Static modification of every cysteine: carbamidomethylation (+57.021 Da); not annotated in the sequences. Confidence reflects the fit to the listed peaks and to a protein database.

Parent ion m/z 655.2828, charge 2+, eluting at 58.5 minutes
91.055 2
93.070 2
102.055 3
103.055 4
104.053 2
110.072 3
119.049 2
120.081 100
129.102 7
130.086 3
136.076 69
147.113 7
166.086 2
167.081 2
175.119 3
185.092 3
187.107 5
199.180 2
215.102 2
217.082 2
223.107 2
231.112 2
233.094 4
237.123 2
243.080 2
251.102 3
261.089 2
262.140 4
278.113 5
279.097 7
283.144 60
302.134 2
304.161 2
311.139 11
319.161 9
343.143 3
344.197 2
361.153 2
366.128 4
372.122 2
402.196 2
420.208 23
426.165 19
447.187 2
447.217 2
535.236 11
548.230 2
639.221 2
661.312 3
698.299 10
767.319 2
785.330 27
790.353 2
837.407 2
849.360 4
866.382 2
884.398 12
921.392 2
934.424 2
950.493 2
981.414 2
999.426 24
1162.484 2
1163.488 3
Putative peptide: FYDVSYDTGDK - 99%
Modifications: none
Molecular formula: C59H80N12O22
Calculated monoisotopic mass: 1308.5510 Da
Precursor error: +0.0 ppm
Explained intensity: 84%
Cleavages seen: 10 of 10
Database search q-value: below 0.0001
Taxon: Dicentrarchus labrax
Assigned peaks: {"y1": 147.113, "y2": 262.140, "y3": 319.161, "y4": 420.208, "y5": 535.236, "y6": 698.299, "y7": 785.330, "y8": 884.398, "y9": 999.426, "y10": 1162.484, "b2": 311.139, "b3": 426.165, "y1-H2O": 129.102, "y1-NH3": 130.086, "y3-NH3": 302.134, "y4-H2O": 402.196, "y7-H2O": 767.319, "y8-H2O": 866.382, "y9-H2O": 981.414, "a2": 283.144, "int(VS)": 187.107, "int(DV)": 215.102, "int(DT)": 217.082, "int(SY-CO)": 223.107, "int(SY)": 251.102, "int(YD)": 279.097, "int(SYD)": 366.128, "immonium F": 120.081, "immonium Y": 136.076, "y10 iso1": 1163.488}
Probable second peptide in the scan: EMEMELEDER, charge 2, m/z 655.77; its peaks: y1 175.119, b2 261.089, y2 304.161, y4 548.230, y5 661.312, y6 790.353, y7 921.392

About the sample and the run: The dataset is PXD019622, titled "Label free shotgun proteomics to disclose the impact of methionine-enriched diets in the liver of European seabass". Origin (species): Dicentrarchus labrax. European seabass juveniles were fed plant-based diets with four dietary methionine levels (0.77%, 1%, 1.36% and 1.66% w/w; 1% is the reference diet) for 85 days in triplicate tanks. Liver proteomes of three fish per tank (nine per diet) were compared by label-free shotgun proteomics to assess the hepatic response to methionine supplementation. Experimental condition: material: liver; time: 85 days of feeding. Protease used: trypsin. Tandem mass spectra were obtained on Q Exactive.